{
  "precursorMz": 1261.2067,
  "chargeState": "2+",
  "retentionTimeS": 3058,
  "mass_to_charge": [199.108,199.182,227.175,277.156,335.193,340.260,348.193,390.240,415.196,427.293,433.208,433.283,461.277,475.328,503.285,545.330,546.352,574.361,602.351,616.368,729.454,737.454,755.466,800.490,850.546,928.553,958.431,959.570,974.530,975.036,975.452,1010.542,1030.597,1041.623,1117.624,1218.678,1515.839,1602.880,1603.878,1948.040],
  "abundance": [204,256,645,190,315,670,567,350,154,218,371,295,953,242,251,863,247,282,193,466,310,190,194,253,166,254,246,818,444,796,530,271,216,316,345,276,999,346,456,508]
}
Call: IILYAPTFSPSLTSAPFLVNEIK (99%)
PTMs: none
Theoretical neutral mass: 2520.3880 Da
Intensity explained: 62%
Source protein: Glycosyl transferase family 2 (Celly_0082, F0RFH5)
Protein positions: 160-182
Protein's organism: Cellulophaga lytica
Measured neutral mass: 2520.399 Da
Order not fixed by the main ion series: Y4-A5, P6-F8, P10-L12, P16-L18, N20-K23
Peak identities:
199.182 → a2
227.175 → b2
340.260 → b3
348.193 → int(LYA)
390.240 → int(ILY)
433.208 → int(YAPT)
461.277 → int(ILYA)
503.285 → y4
574.361 → b5
602.351 → y5
959.570 → y8
974.530 → y18^2
975.036 → y18^2 isotope
1030.597 → y9
1117.624 → y10
1218.678 → y11
1515.839 → y14
1602.880 → y15
1603.878 → y15 isotope
1948.040 → y18

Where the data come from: Species in the dataset: Cellulophaga lytica and Pseudosulfitobacter pseudonitzschiae. Experimental condition: material: cells from agar colonies; medium: RMAR agar (1.2% agar). The sample was digested using trypsin. Data were collected with HCD fragmentation on Orbitrap Exploris 480.